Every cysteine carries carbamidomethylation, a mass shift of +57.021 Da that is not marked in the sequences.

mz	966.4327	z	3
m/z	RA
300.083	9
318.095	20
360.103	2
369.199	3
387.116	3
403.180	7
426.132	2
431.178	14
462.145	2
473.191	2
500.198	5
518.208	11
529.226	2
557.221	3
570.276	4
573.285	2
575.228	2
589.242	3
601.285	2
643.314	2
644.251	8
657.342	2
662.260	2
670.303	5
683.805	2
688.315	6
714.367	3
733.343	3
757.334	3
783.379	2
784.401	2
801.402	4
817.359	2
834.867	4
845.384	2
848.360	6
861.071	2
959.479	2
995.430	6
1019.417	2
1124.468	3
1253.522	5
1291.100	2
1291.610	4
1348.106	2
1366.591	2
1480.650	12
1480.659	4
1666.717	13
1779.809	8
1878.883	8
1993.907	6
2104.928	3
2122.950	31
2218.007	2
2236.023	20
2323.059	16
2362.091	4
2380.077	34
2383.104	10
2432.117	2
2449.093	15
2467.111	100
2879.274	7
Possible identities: {"DSDISGSIEDVIWNLEEFDYNSHGR": "near certain"}
Elemental formula: C125H181N33O47; Precursor mass error: -0.9 ppm; Explained intensity: 82%; Bond coverage: 20 of 24; From protein: C3/C5 convertase (si:ch1073-280e3.1, A0A8C9ZQZ6); Neutral mass: 2896.276 Da; Order taken from the database: D1-S2, N21-S22, H23-R25
Fragment annotation:
b3-H2O: 300.083
b3: 318.095
y3: 369.199
a4: 403.180
b4: 431.178
b5-H2O: 500.198
b5: 518.208
b6-H2O: 557.221
y5: 570.276
b6: 575.228
b7-H2O: 644.251
b7: 662.260
y11^2+: 683.805
y6: 733.343
b8-H2O: 757.334
y7: 848.360
y8: 995.430
b10: 1019.417
y9: 1124.468
y10: 1253.522
y23^2+: 1348.106
y11: 1366.591
y12: 1480.650
y13: 1666.717
y14: 1779.809
y15: 1878.883
y16: 1993.907
y17-H2O: 2104.928
y17: 2122.950
y18-H2O: 2218.007
y18: 2236.023
y19: 2323.059
y20-H2O: 2362.091
y20: 2380.077
y21-H2O: 2449.093
y21: 2467.111

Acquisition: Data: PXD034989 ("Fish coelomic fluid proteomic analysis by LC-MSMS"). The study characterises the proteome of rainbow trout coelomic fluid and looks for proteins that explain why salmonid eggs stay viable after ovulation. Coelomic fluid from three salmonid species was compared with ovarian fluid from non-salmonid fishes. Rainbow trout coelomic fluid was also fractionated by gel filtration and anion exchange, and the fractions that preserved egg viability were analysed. The enzyme used for digestion was trypsin. The mass spectrometer was timsTOF Pro.